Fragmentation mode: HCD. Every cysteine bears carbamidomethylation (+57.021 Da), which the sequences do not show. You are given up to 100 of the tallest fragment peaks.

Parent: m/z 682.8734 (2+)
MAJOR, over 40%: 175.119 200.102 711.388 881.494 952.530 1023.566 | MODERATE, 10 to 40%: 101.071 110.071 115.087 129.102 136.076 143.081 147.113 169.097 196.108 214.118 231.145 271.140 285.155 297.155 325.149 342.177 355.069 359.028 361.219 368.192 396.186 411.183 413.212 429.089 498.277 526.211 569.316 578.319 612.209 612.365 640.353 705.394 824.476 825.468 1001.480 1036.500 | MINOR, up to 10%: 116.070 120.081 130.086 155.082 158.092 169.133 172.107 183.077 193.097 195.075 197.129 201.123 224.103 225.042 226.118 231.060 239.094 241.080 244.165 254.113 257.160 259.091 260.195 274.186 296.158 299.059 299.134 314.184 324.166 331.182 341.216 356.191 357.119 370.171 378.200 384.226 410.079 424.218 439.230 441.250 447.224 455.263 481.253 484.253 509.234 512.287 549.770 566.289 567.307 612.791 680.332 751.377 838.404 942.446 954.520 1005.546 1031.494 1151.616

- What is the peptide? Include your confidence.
  1. AAAQAAGLAAAHSVR (confidence 99%)

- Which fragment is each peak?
  y9 881.494, y10 952.530, y11 1023.566, y7 711.388, AQ internal 200.102, y1 175.119, b2 143.081, y6 640.353, b3 214.118, AAQ internal 271.140, b4 342.177, b5 413.212, y8 824.476, b4-NH3 325.149, immonium Q 101.071, b3-H2O 196.108, a2 115.087, y4 498.277, b5-NH3 396.186, y5 569.316, immonium H 110.071, y3 361.219, y12-H2O++ 567.307, y9++ 441.250, y12 1151.616, b6 484.253, AQ-CO internal 172.107, y2 274.186, y11++ 512.287, y1-NH3 158.092, a4 314.184, y4-NH3 481.253, b4-H2O 324.166, y2-NH3 257.160